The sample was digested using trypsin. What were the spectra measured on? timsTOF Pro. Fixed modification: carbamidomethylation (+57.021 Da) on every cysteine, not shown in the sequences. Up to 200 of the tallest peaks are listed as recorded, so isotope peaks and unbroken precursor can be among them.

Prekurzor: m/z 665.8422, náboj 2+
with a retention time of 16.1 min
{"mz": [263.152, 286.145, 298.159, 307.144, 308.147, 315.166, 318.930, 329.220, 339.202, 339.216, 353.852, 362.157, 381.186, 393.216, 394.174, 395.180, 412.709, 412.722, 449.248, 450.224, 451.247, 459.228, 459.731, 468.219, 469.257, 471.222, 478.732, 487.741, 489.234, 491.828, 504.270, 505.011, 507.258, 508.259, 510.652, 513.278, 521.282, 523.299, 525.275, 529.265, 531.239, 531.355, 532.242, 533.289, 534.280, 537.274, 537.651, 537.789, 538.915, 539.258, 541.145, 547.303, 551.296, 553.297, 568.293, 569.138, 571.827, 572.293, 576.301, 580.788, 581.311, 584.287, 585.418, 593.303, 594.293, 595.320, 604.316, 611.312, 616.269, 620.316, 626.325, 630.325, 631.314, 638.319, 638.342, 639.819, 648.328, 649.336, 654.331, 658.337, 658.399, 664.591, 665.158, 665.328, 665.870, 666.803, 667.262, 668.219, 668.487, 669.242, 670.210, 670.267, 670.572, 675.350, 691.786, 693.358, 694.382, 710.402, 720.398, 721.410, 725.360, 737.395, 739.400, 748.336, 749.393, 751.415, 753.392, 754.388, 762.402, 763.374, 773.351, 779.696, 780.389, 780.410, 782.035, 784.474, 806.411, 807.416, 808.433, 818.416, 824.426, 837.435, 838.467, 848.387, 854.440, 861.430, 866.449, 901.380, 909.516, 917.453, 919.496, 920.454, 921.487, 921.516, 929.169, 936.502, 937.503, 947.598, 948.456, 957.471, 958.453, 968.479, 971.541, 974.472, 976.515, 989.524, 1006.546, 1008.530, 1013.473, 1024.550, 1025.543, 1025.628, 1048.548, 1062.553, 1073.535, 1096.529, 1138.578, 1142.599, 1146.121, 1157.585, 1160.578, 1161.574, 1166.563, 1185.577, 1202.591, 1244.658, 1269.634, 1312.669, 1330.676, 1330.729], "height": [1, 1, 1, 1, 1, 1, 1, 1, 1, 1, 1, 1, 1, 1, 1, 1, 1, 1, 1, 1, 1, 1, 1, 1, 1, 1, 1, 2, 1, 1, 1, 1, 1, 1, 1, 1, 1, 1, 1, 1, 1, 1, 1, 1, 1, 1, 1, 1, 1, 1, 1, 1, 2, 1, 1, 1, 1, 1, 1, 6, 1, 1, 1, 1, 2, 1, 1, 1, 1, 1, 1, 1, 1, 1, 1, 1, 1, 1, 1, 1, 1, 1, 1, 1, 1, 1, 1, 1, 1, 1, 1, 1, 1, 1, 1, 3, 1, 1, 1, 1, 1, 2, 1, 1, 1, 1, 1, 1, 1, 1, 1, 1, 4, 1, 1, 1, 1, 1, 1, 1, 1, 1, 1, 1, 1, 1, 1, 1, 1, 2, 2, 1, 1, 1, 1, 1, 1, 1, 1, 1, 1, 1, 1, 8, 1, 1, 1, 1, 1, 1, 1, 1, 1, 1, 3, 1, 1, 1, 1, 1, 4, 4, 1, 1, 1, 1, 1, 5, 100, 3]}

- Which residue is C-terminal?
  K, that is, lysine.

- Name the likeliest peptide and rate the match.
  AVSVGHSVSLSCK (very strong, 99%)

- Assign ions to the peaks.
  y2 (307.144), b4-H2O (339.202), internal SVGH (381.186), y3 (394.174), y3 isotope (395.180), b9 2+ (412.722), y8-H2O 2+ (450.224), y8 2+ (459.228), b10 2+ (469.257), y9-H2O 2+ (478.732), y9 2+ (487.741), y4 (507.258), y4 isotope (508.259), a6 (523.299), b6-H2O (533.289), y10 2+ (537.274), b6 (551.296), y11 2+ (580.788), y5 (594.293), b7-H2O (620.316), y12 2+ (630.325), b7 (638.319), y6-H2O (675.350), y6 (693.358), b8 (737.395), y7-NH3 (763.374), y7 (780.389), b9-H2O (806.411), b9-H2O isotope (807.416), b9 (824.426), a10 (909.516), y8 (917.453), b10-H2O (919.496), b10 (937.503), y9 (974.472), b11-H2O (1006.546), b11 (1024.550), y10 (1073.535), y11 (1160.578), y11 isotope (1161.574), b12-H2O (1166.563), precursor (1330.676)

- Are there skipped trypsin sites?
  It has none.

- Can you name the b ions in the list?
  b6, b7, b8, b9, b10 and b11.

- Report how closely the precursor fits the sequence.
  Theory gives m/z 665.8428; the error is then -0.9 ppm.